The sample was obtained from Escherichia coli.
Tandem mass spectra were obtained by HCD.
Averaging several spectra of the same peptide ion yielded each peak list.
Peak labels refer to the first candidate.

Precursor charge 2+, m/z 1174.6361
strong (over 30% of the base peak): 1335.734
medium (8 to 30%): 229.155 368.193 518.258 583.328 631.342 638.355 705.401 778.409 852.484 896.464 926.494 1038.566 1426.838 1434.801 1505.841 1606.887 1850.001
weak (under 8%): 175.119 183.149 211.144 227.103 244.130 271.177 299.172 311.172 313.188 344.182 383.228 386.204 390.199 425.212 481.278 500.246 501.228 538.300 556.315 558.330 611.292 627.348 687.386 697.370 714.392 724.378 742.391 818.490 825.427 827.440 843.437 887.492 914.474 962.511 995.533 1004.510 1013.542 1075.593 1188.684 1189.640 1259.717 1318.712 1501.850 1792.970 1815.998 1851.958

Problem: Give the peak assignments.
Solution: y3 = 390.20, y4 = 518.26, y5 = 631.34, y6 = 778.41, y8 = 1038.57, y11 = 1335.73, y12 = 1434.80, y13 = 1505.84, y14 = 1606.89, y15 = 1792.97, y16 = 1850.00, b4 = 299.17, b5 = 386.20, b7 = 556.32, b8 = 742.39, b9 = 843.44, b10 = 914.47, b11 = 1013.54, y4-18 = 500.25, y4-17 = 501.23, y11-17 = 1318.71, b5-18 = 368.19, b6-18 = 481.28, b7-18 = 538.30, b8-18 = 724.38, b9-18 = 825.43, b10-18 = 896.46, b11-18 = 995.53, a4 = 271.18, a8 = 714.39, PTVLF internal = 558.33, PTVLFF internal = 705.40

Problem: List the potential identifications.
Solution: AGGLSLGWTAVPTVLFFIQNEK
Certainty: 99%

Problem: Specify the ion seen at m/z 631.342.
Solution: The peak at m/z 631.342 is y5: the last 5 residues (IQNEK), charge 1+.

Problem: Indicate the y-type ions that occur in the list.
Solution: y3, y4, y5, y6, y8, y11, y12, y13, y14, y15 and y16.

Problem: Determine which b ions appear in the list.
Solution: b4, b5, b7, b8, b9, b10 and b11.